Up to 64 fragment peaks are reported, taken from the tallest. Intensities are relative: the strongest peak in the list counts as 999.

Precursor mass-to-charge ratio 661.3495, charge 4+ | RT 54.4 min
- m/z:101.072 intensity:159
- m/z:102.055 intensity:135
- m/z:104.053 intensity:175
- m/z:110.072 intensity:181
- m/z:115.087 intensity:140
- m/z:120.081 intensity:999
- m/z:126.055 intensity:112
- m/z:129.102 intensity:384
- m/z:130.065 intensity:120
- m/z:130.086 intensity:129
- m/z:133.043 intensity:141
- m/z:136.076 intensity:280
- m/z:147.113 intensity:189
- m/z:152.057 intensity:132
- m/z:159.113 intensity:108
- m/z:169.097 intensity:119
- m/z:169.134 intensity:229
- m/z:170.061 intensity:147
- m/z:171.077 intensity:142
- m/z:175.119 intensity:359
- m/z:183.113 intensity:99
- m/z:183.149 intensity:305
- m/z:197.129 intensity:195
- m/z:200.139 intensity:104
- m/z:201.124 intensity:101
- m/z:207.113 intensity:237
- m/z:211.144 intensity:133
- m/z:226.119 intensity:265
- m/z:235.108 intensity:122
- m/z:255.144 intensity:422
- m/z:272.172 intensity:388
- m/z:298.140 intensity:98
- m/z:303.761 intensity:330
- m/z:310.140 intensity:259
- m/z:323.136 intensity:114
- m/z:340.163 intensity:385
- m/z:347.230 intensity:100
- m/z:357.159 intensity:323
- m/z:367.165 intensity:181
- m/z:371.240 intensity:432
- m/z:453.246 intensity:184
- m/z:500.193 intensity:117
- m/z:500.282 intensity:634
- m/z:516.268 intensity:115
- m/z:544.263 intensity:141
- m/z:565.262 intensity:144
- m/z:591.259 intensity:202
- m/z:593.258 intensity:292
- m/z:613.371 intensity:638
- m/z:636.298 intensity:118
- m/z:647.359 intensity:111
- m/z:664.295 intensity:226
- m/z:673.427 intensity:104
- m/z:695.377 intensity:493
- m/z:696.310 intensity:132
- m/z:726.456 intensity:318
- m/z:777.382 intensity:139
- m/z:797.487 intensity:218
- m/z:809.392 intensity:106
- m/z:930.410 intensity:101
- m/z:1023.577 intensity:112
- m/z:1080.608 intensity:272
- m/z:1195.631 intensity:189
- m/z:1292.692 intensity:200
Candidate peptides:
1. FSPVC(cam)PQNIPIPPN(deam)GPEALLEVPR - 98%
Chemical formula: C120H188N30O35S | Intensity explained: 68% | Bonds covered: 15 of 23
Fragment assignments:
| m/z | ion |
|---|---|
| 101.07 | Q immonium |
| 102.06 | E immonium |
| 120.08 | F immonium |
| 133.04 | C(cam) immonium |
| 169.13 | internal PV-CO |
| 175.12 | y1 |
| 183.15 | internal IP-CO |
| 197.13 | internal PV |
| 207.11 | a2 |
| 211.14 | internal IP |
| 226.12 | internal PQ |
| 235.11 | b2 |
| 255.14 | y2-NH3 |
| 272.17 | y2 |
| 298.14 | internal PEA |
| 310.14 | internal PPN(deam) |
| 340.16 | internal PQN |
| 357.16 | internal PVC(cam) |
| 371.24 | y3 |
| 453.25 | internal PQNI |
| 500.19 | internal C(cam)PQN |
| 500.28 | y4 |
| 591.26 | b5 |
| 593.26 | internal PPN(deam)GPE |
| 613.37 | y5 |
| 695.38 | y13(2+) |
| 696.31 | internal PVC(cam)PQN |
| 726.46 | y6 |
| 797.49 | y7 |
| 930.41 | b8 |
| 1023.58 | y9 |
| 1080.61 | y10 |
| 1195.63 | y11 |
| 1292.69 | y12 |

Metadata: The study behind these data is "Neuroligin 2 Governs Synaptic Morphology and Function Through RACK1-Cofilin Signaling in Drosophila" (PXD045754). Organism: Drosophila melanogaster. Recorded for this sample: extract: affinity pull-down. For digestion, trypsin was used. Instrument = Q Exactive; fragmentation = HCD.